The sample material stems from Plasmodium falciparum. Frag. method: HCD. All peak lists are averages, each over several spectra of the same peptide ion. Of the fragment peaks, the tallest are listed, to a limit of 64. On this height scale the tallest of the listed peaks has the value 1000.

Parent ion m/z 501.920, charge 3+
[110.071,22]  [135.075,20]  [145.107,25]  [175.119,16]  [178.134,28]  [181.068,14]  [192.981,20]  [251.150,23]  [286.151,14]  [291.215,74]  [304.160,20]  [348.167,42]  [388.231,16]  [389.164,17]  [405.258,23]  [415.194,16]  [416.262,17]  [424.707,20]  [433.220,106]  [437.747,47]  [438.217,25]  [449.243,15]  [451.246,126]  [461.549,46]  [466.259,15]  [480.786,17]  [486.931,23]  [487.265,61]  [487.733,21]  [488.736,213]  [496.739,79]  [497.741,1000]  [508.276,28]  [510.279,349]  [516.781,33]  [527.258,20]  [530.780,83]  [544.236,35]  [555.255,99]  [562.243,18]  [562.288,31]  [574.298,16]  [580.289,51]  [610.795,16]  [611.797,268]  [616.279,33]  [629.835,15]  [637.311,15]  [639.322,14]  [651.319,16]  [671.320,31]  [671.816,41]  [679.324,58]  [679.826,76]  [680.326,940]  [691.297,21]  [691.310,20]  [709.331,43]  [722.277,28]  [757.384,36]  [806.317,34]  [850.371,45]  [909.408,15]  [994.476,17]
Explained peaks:
- y1 +K[iTRAQ4plex], 291.215
- y2 +C[Carbamidomethyl], 451.246
- y3 +E, 580.289
- y4 +E, 709.331
- y5 2+ +R, 433.220
- y6 +E, 994.476
- y6 2+, 497.741
- y7 2+ +D, 555.255
- y8 2+ +L, 611.797
- b3 +[iTRAQ4plex]-HLD, 510.279
- b4 +E, 639.322
- b7 2+ +REE, 527.258
- y4-H2O, 691.310
- y5-NH3 2+, 424.707
- y6-H2O 2+, 488.736
- int. ER, 286.151
- int. ERE, 415.194
- int. EREE, 544.236
- immonium H, 110.071
- cleaved tag, 145.107
Ranking:
  [iTRAQ4plex]-HLDEREEC[Carbamidomethyl]K[iTRAQ4plex] | 99%
Molecular formula: C56[13C]6H102N18[15N]2O21S; Theoretical neutral mass: 1502.7391 Da; Matched intensity: 53%; Protein match: Merozoite surface protein 1 (MSP1, Q8I0U8); Residues: 1627-1635; Residues the ladder does not order: none